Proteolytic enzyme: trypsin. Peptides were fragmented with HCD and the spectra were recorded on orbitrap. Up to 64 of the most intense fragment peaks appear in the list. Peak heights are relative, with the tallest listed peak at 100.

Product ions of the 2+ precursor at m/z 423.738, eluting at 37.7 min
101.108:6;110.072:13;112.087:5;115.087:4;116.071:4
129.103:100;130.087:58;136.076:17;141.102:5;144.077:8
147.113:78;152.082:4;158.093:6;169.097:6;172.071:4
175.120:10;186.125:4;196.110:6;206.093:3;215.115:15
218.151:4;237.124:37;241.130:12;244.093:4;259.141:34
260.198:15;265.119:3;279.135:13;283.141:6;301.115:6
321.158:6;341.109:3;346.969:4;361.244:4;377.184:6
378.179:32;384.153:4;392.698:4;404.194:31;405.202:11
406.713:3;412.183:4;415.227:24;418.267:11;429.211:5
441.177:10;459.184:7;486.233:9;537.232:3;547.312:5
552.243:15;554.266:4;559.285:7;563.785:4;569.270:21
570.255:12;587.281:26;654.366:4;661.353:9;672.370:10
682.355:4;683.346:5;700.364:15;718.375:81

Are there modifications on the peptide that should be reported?
No.

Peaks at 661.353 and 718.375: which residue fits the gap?
Peak-to-peak difference 57.022; matches glycine (G), residue mass 57.021.

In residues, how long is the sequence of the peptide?
The peptide has 8 residues.

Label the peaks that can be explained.
mz,ion
129.103,y1-H2O
718.375,y7
147.113,y1
130.087,y1-NH3
587.281,b6
415.227,precursor-NH3++
569.270,b6-H2O
260.198,y2
700.364,b7
570.255,b6-NH3
418.267,y4
672.370,a7
661.353,y6
486.233,b5
144.077,int(GN-CO)
559.285,a6
101.108,a1
283.141,b3-NH3
169.097,b2-NH3
301.115,int(GNE)
429.211,b4
547.312,y5
186.125,b2
361.244,y3
244.093,int(NE)
682.355,b7-H2O
172.071,int(GN)
412.183,b4-NH3

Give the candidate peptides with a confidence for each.
  KGNEGTIK: firm, 99%

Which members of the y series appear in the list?
y1, y2, y3, y4, y5, y6 and y7.

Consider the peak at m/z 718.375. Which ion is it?
The ion at m/z 718.375 is y7, corresponding to the last 7 residues (GNEGTIK), charge 1+.